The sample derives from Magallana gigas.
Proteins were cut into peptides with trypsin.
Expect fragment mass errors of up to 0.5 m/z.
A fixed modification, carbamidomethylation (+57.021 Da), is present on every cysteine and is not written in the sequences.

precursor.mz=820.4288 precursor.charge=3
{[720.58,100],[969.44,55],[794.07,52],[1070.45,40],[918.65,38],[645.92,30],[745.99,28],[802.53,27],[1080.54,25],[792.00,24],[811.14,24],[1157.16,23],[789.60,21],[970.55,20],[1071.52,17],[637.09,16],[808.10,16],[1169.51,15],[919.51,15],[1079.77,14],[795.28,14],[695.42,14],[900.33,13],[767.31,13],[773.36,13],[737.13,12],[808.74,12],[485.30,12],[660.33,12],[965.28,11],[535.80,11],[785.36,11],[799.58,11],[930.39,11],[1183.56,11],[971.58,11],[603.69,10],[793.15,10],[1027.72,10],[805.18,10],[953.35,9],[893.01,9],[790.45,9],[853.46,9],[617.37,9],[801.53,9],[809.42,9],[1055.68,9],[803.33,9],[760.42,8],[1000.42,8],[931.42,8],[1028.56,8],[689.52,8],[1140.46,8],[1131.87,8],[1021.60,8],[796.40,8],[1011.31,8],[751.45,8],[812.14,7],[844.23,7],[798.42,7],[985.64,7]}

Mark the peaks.
660.33 y5 | 773.36 y6 | 969.44 y8 | 1070.45 y9 | 1169.51 y10 | 798.42 y14++ | 1000.42 y17++ | 751.45 b6 | 645.92 b11++ | 695.42 b12++ | 745.99 b13++ | 794.07 b14++ | 844.23 b15++ | 900.33 b16++ | 1021.60 b18++ | 970.55 y8 M+1 | 1071.52 y9 M+1

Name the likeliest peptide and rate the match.
ESDKQYLQINAVTPVLELQDR
Estimated confidence: 0.99
Could also be: none in contention

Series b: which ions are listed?
b6, b11, b12, b13, b14, b15, b16 and b18.

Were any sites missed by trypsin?
1 (after K4).

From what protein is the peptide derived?
Dedicator of cytokinesis protein 1 (A0A8W8J173), residues 1415 to 1435.